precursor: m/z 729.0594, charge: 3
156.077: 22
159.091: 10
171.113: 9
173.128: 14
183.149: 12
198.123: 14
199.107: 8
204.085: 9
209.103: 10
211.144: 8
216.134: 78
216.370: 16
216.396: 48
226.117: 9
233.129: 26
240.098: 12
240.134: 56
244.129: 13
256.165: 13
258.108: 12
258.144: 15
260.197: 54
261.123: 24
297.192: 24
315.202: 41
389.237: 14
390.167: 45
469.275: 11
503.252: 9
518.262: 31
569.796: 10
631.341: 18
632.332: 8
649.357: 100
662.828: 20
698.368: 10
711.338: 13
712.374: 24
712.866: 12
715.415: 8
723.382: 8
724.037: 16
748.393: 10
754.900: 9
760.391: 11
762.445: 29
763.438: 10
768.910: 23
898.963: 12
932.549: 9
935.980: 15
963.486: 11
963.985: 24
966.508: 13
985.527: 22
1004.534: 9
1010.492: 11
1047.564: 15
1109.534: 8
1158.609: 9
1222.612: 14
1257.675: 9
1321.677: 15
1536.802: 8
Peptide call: SKVAM(ox)SKFDKDAVLPYEKL [high]
PTMs: oxidation on M5; Calculated mass: 2184.1500 Da; Precursor error: +2.9 ppm; Matched intensity: 73%; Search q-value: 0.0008; Source protein: Aconitate hydratase, mitochondrial (HERILL_LOCUS3096, A0A7R8UG22); Taxon: Hermetia illucens; Measured neutral mass: 2184.156 Da
Ions assigned:
171.11 int(VA)
183.15 int(LP-CO)
198.12 b2-H2O+
199.11 b2-NH3+
211.14 int(LP)
216.13 b2+
233.13 int(PY-CO)
240.13 int(EK-H2O)
244.13 int(DK)
258.14 int(EK)
260.20 y2+
261.12 int(PY)
297.19 b3-H2O+
315.20 b3+
389.24 y3+
390.17 int(PYE)
469.28 b5-CH4SO+
503.25 int(LPYE)
518.26 int(PYEK)
569.80 b10++
631.34 y5-H2O+
632.33 y5-NH3+
649.36 y5+
662.83 b12++
712.37 b13++
723.38 precursor-NH3+++
748.39 b7+
760.39 b14-NH3++
762.45 y6+
768.91 b14++
898.96 b16++
932.55 y8+
935.98 y16++
963.49 b17++
963.99 b17++ isotope
985.53 y17++
1010.49 b9+
1047.56 y9+
1536.80 b14+

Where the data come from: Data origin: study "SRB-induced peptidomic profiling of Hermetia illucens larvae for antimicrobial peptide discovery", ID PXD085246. The sample was prepared from Hermetia illucens. Sample details: material: whole larvae; time: fifth-instar larvae, 24 h after challenge; treatment: untreated control; extract: 8 M urea lysate, ultrafiltration filtrate (peptides). The workflow contained no protease digestion step. The measurements used Q Exactive HF-X as the mass spectrometer and HCD for fragmentation.